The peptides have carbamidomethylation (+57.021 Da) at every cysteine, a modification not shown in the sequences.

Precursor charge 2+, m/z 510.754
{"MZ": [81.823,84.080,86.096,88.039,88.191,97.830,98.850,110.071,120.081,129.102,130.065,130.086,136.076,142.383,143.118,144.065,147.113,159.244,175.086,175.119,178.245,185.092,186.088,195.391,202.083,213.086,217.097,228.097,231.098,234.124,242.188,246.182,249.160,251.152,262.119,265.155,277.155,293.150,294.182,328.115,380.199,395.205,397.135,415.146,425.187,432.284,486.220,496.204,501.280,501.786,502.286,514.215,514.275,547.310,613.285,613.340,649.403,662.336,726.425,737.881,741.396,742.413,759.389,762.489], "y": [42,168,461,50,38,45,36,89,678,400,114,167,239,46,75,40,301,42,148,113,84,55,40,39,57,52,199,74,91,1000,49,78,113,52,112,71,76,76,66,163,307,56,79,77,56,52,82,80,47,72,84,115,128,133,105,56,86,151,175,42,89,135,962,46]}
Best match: NFPDDSVVK, firm, 99%
PTMs: none | Monoisotopic mass: 1019.4924 Da | Explained intensity: 57% | Backbone bonds with an ion: 6 of 8 | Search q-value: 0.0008
Peak identities: immonium K-17 (84.080) | immonium D (88.039) | immonium F (120.081) | y1-18 (129.102) | y1-17 (130.086) | y1 (147.113) | int PD-28 (185.092) | int PD (213.086) | a2 (234.124) | y2 (246.182) | b2 (262.119) | y5-18(2+) (265.155) | int PDD (328.115) | y7(2+) (380.199) | int PDDS (415.146) | y4 (432.284) | int PDDSV (514.215) | y5 (547.310) | int PDDSVV (613.285) | y6 (662.336) | y7 (759.389)

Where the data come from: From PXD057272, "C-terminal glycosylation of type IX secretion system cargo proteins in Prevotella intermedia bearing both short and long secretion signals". Species of origin: Prevotella intermedia ATCC 25611 = DSM 20706. Experimental condition: strain: ATCC 25611; medium: brain-heart infusion and tryptic soy broth with hemin, vitamin K and cysteine; time: 24 h growth. The sample was digested using trypsin. Measured on Orbitrap Fusion Lumos.